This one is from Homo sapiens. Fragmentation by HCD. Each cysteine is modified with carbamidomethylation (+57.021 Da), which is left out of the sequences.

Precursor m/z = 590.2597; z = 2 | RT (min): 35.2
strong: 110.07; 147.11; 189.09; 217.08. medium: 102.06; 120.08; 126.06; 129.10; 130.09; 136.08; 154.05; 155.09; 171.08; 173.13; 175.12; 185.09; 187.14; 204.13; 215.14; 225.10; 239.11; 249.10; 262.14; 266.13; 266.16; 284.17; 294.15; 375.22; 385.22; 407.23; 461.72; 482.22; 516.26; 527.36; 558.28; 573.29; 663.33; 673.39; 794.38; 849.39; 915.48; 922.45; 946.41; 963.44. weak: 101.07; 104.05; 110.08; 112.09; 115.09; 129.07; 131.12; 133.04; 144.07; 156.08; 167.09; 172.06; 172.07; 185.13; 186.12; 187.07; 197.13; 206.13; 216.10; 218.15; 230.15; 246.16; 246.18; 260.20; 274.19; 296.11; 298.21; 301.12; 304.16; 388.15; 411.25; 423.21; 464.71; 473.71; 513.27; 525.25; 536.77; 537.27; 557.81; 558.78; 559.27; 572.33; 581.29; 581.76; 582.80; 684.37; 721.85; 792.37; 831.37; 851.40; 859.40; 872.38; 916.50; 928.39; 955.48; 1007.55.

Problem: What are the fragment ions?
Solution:
147.11 y1
284.17 y2
385.22 y3
516.26 y4
663.33 y5
792.37 y6
849.39 y7
963.44 y8
482.22 y8++
217.08 b2
388.15 b4
129.10 y1-H2O
130.09 y1-NH3
266.16 y2-H2O
946.41 y8-NH3
473.71 y8-NH3++
189.09 a2
172.07 NG internal
187.07 GE internal
239.11 TH internal
301.12 Q[Deamidated]NG internal
102.06 Imm-E
104.05 Imm-M
110.07 Imm-H
120.08 Imm-F

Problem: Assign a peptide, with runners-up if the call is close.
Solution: SQ[Deamidated]NGEFMTHK [99%]

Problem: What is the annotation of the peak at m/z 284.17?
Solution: m/z 284.17 is y2: the last 2 residues (HK), charge 1+.

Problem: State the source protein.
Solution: Caldesmon (CALD1, Q05682), residues 493 to 502.

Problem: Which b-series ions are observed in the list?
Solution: b2 and b4.

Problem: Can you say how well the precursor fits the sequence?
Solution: Error +1.9 ppm vs. calculated m/z 590.2586.